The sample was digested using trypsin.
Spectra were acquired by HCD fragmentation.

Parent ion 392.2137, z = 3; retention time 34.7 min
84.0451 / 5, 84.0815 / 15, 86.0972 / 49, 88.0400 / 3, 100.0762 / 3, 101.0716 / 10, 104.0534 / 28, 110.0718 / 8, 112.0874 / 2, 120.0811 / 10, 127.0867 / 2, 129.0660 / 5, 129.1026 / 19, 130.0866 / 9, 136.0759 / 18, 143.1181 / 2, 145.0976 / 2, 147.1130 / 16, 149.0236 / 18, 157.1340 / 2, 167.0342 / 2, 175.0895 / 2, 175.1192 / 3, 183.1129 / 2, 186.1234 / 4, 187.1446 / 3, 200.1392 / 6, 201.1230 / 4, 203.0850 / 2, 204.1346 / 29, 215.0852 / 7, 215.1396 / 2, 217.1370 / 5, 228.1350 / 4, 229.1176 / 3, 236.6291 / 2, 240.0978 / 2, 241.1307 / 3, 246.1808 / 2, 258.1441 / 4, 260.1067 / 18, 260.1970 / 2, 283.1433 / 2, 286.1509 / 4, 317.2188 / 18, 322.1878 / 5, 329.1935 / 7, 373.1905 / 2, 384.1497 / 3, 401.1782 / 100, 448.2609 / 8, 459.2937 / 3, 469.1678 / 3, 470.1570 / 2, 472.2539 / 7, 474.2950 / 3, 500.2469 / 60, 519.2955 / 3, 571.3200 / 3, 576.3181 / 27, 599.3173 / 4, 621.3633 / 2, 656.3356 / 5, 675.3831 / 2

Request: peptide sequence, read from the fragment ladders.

The precursor has m/z 392.2137 and charge 3+, which gives a neutral mass of 1173.619 Da.

The y ions, taken from the C-terminus, build up from water plus a proton (19.018):
y1 147.1130: +128.0952 = K
y2 204.1346: +57.0216 = G
y3 317.2188: +113.0842 = L/I
y4 448.2609: +131.0421 = M
y5 519.2955: +71.0346 = A
y6 576.3181: +57.0226 = G
y7 675.3831: +99.0650 = V
Spacing between the final y ion and MH+: 499.24 = a stretch that the mass alone does not identify

We read the b series from the N-terminus, starting from a proton (1.007):
b2 286.1509: +285.1436 = perhaps E + R, or V + W (order unknown)
b3 401.1782: +115.0273 = D
b4 500.2469: +99.0687 = V
b5 599.3173: +99.0704 = V
b6 656.3356: +57.0183 = G

Combined: [285.1436 Da]DVVGAMLGK. These steps give only the mass of each gap. L stands for leucine or isoleucine, which have the same mass.

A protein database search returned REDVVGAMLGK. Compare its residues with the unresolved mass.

- RE: calculated 285.144, observed 285.1436
Peptide mass: 1173.618 Da (calculated).

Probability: 0.99
Fragment assignments: 147.11 y1, 204.13 y2, 317.22 y3, 448.26 y4, 519.30 y5, 576.32 y6, 675.38 y7, 286.15 b2, 401.18 b3, 500.25 b4, 599.32 b5, 656.34 b6, 129.10 y1-H2O, 130.09 y1-NH3, 186.12 y2-H2O, 384.15 b3-NH3, 472.25 a4, 571.32 a5, 101.07 int GA-CO, 129.07 int GA, 175.09 int AM-CO, 203.09 int AM, 228.14 int VGA, 260.11 int GAM, 373.19 int GAML, 84.05 Imm-E-H2O, 84.08 Imm-K-NH3, 86.10 Imm-L/I, 88.04 Imm-D, 104.05 Imm-M, 112.09 Imm-R-NH3